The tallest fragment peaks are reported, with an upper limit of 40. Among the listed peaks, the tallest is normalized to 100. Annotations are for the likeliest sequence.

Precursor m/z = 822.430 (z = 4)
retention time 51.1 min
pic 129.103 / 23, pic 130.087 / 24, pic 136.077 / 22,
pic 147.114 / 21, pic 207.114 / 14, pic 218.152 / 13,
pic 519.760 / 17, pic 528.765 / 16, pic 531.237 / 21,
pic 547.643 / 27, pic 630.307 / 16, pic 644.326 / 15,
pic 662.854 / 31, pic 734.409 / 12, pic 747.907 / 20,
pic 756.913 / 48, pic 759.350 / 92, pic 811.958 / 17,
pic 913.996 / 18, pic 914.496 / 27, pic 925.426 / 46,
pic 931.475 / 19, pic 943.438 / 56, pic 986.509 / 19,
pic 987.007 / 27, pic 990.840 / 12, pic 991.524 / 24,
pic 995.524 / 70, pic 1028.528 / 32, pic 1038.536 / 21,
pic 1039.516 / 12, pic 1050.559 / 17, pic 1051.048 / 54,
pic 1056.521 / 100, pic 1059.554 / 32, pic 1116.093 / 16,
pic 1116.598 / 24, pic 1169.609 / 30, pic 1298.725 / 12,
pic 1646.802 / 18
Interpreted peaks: 147.114: y1 | 218.152: y2 | 1298.725: y11 | 547.643: y13^3 | 913.996: y15^2 | 995.524: y16^2 | 1059.554: y17^2 | 1116.093: y18^2 | 531.237: b4 | 630.307: b5 | 759.350: b6 | 943.438: b8 | 1056.521: b9 | 528.765: b9^2 | 1169.609: b10 | 1646.802: b14 | 990.840: b24^3 | 129.103: y1-H2O | 130.087: y1-NH3 | 811.958: y13-H2O^2 | 987.007: y16-NH3^2 | 1050.559: y17-H2O^2 | 1051.048: y17-NH3^2 | 925.426: b8-H2O | 519.760: b9-H2O^2 | 1028.528: a9 | 136.077: immonium Y | 914.496: y15^2 M+1 | 1116.598: y18^2 M+1
Possible peptides:
  DMQRVEPSLLQYADWRGHLFLREEVAK (99%)
Modifications: none; Molecular formula: C147H228N42O42S; Theoretical neutral mass: 3285.6717 Da; Bond coverage: 13 of 26; Source protein: 1-aminocyclopropane-1-carboxylate synthase-like protein 1 (ACCS, Q96QU6); Location: 121-147; Organism: Homo sapiens; Measured neutral mass: 3285.691 Da; Residues the ladder does not order: D1-R4, P7-S8, A13-D14, W15-R16, G17-E24

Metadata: Taxon: Homo sapiens. The sample was digested using trypsin. These are HCD spectra.